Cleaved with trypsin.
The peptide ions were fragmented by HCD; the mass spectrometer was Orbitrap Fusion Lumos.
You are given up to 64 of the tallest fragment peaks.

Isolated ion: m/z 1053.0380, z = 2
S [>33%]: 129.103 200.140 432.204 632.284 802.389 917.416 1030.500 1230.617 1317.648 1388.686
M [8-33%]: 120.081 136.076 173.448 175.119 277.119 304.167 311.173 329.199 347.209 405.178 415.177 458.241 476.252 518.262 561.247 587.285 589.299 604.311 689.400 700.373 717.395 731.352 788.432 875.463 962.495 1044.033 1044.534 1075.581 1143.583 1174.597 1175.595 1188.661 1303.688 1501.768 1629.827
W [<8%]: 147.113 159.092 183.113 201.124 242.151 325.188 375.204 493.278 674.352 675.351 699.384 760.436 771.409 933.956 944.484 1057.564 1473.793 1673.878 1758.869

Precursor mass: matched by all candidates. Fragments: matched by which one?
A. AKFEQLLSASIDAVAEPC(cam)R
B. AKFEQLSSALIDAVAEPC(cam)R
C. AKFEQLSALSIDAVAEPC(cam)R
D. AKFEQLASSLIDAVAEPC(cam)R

D, sequence AKFEQLASSLIDAVAEPC(cam)R. Ion types: b and y; matched: 22 for A, 24 for B, 24 for C and 28 for D.

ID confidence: 99%
Peak annotations: y1+ at 175.119 | y3+ at 432.204 | y4+ at 561.247 | y5+ at 632.284 | y6+ at 731.352 | y7+ at 802.389 | y8+ at 917.416 | y9+ at 1030.500 | y10+ at 1143.583 | y11+ at 1230.617 | y12+ at 1317.648 | y13+ at 1388.686 | y14+ at 1501.768 | y15+ at 1629.827 | y16+ at 1758.869 | b2+ at 200.140 | b3+ at 347.209 | b4+ at 476.252 | b5+ at 604.311 | b6+ at 717.395 | b7+ at 788.432 | b8+ at 875.463 | b9+ at 962.495 | b10+ at 1075.581 | b11+ at 1188.661 | b12+ at 1303.688 | b14+ at 1473.793 | b16+ at 1673.878 | y3-NH3+ at 415.177 | b2-NH3+ at 183.113 | b3-H2O+ at 329.199 | b4-H2O+ at 458.241 | b5-NH3+ at 587.285 | b6-H2O+ at 699.384 | b6-NH3+ at 700.373 | b7-NH3+ at 771.409 | b9-H2O+ at 944.484 | b10-H2O+ at 1057.564 | a6+ at 689.400 | a7+ at 760.436 | precursor-H2O++ at 1044.033 | precursor-NH3++ at 1044.534 | internal SL at 201.124 | internal QL at 242.151 | internal FE at 277.119 | internal FEQ at 405.178 | internal FEQL at 518.262 | immonium F at 120.081